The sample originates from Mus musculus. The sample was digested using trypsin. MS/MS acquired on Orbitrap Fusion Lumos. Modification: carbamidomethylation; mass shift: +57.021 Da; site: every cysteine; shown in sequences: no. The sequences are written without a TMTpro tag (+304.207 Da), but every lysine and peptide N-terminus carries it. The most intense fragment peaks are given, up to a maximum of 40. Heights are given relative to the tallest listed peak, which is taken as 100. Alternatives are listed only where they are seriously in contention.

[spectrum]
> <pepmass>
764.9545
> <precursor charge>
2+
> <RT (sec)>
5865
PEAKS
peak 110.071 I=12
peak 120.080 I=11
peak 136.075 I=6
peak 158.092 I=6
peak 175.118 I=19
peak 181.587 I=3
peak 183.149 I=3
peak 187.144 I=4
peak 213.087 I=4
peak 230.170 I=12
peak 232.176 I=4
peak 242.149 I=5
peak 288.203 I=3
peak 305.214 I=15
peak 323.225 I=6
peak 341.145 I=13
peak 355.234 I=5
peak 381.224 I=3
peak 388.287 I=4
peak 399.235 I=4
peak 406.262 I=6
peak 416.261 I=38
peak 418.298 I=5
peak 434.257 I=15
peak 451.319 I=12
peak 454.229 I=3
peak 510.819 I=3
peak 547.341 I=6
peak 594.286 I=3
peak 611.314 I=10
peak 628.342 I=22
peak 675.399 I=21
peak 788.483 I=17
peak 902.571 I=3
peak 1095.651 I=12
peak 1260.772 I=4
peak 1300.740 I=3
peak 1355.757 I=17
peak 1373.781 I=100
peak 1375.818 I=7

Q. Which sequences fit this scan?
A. ELQLIPDQLR
P(correct): 0.99
Also possible: none close

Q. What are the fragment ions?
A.
175.12	y1
288.20	y2
416.26	y3
628.34	y5
1095.65	y9
434.26	b1
547.34	b2
675.40	b3
788.48	b4
158.09	y1-NH3
399.24	y3-NH3
611.31	y5-NH3
406.26	a1
341.15	int(PDQ)
355.23	int(LQL)
454.23	int(IPDQ)
305.21	cleaved tag

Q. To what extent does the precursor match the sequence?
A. A theoretical m/z of 764.9545 puts the error at -0.1 ppm.